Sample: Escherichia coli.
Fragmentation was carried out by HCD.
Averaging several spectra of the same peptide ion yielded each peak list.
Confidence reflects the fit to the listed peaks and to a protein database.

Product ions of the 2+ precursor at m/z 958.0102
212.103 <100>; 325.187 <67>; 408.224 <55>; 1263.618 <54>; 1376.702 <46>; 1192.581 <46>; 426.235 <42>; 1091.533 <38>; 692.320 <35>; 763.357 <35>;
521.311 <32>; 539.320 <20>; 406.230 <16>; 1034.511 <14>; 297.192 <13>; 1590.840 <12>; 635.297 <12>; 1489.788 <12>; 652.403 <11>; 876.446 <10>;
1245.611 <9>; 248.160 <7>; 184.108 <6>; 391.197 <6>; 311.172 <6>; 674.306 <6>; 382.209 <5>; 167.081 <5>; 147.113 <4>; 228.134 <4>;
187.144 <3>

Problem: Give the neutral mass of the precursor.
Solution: With 1.00728 as the proton mass, (m/z − 1.00728) × 2 = 1914.006 Da.

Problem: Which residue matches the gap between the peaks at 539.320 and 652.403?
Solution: The residue mass of leucine or isoleucine (L/I) is 113.084, which matches the gap of 113.083.

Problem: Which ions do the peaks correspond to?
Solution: 212.103 b(2)+, 325.187 b(3)+, 408.224 b(4)-H2O+, 1263.618 y(15)+, 1376.702 y(16)+, 1192.581 y(14)+, 426.235 b(4)+, 1091.533 y(13)+, 692.320 y(8)+, 763.357 y(9)+, 521.311 b(5)-H2O+, 539.320 b(5)+, 406.230 y(4)+, 1034.511 y(12)+, 297.192 a(3)+, 1590.840 y(18)+, 635.297 y(7)+, 1489.788 y(17)+, 652.403 b(6)+, 876.446 y(10)+, 1245.611 y(15)-H2O+, 248.160 y(2)+, 184.108 a(2)+, 674.306 y(8)-H2O+, 147.113 y(1)+, 228.134 internal NI

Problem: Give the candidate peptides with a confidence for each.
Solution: PNITILATGGTIAGGGDSATK [0.99]

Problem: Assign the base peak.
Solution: That's b(2)+ at m/z 212.103, in other words the first 2 residues (PN), charge 1+.

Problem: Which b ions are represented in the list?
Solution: b2, b3, b4, b5 and b6.

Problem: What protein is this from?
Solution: L-asparaginase 2 (ansB, P00805), residues 24 to 44.

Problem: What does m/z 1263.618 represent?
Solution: That's y(15)+ at m/z 1263.618, in other words the last 15 residues (ATGGTIAGGGDSATK), charge 1+.